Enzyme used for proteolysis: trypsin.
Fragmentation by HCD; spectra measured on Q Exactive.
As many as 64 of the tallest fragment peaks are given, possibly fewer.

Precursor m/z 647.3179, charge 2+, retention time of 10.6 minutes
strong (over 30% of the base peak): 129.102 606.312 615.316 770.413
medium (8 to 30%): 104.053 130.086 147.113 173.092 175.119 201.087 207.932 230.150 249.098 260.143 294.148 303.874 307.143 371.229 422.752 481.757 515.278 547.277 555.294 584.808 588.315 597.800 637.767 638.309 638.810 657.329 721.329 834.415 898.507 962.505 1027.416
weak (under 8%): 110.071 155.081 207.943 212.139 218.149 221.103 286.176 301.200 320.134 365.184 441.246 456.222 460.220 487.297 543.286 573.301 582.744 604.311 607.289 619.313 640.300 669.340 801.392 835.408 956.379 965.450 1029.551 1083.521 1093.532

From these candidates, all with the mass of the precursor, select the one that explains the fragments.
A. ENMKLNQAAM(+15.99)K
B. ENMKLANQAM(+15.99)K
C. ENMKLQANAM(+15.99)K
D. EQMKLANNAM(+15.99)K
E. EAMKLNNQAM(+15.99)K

Choice E (EAMKLNNQAM(+15.99)K).

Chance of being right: 99%
Peaks accounted for: y1 147.113 | y2 294.148 | y3 365.184 | y5 607.289 | y6 721.329 | y7 834.415 | y8 962.505 | y8²⁺ 481.757 | y9²⁺ 547.277 | b2 201.087 | b4 460.220 | b5 573.301 | b7 801.392 | y1-H2O 129.102 | y1-NH3 130.086 | y2-CH4SO 230.150 | y5-CH4SO 543.286 | y6-CH4SO 657.329 | y7-CH4SO 770.413 | y8-CH4SO 898.507 | y9-CH4SO 1029.551 | y9-CH4SO²⁺ 515.278 | b5-H2O 555.294 | b6-H2O 669.340 | b8-H2O²⁺ 456.222 | b10-CH4SO 1083.521 | a2 173.092 | precursor-CH4SO²⁺ 615.316 | precursor-H2O²⁺ 638.309 | precursor-NH3²⁺ 638.810 | imm(M) 104.053